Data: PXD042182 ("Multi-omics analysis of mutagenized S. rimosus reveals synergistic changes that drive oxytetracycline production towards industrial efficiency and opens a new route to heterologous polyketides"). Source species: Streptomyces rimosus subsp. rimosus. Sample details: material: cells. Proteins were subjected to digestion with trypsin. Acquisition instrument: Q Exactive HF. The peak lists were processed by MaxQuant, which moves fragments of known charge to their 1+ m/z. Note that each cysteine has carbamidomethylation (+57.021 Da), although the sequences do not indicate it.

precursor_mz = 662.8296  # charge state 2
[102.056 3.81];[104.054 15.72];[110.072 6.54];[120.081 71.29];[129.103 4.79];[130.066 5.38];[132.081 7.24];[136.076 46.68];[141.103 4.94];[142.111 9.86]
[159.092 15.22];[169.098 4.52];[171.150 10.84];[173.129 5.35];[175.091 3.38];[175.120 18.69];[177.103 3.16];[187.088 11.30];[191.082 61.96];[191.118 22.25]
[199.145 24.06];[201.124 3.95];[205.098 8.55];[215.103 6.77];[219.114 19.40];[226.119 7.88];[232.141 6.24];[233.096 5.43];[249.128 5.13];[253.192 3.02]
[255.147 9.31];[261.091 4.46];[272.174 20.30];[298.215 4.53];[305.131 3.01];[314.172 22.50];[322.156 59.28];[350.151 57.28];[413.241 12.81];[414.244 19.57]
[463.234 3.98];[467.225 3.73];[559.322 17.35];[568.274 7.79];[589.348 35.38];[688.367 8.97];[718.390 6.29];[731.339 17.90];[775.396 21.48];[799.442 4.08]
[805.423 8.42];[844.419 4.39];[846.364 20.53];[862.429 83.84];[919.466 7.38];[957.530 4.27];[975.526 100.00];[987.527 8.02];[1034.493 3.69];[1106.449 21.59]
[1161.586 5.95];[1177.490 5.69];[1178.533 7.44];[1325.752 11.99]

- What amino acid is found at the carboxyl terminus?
  It is arginine (R).

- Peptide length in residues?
  The peptide is 11 residues long.

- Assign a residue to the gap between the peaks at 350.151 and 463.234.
  The residue mass of leucine or isoleucine (L/I) is 113.084, which matches the gap of 113.083.

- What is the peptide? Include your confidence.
  YWLSSESTVPR, probability 99%

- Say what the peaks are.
  E immonium at 102.06 | Y immonium at 136.08 | W immonium at 159.09 | internal LS-CO at 173.13 | y1 at 175.12 | internal LS at 201.12 | y2-NH3 at 255.15 | y2 at 272.17 | a2 at 322.16 | b2 at 350.15 | b3 at 463.23 | y5 at 559.32 | y6 at 688.37 | y7 at 775.40 | y8-H2O at 844.42 | y8 at 862.43 | y9 at 975.53 | y10 at 1161.59

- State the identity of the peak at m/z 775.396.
  The signal at m/z 775.396 corresponds to y7, namely the last 7 residues (SESTVPR), charge 1+.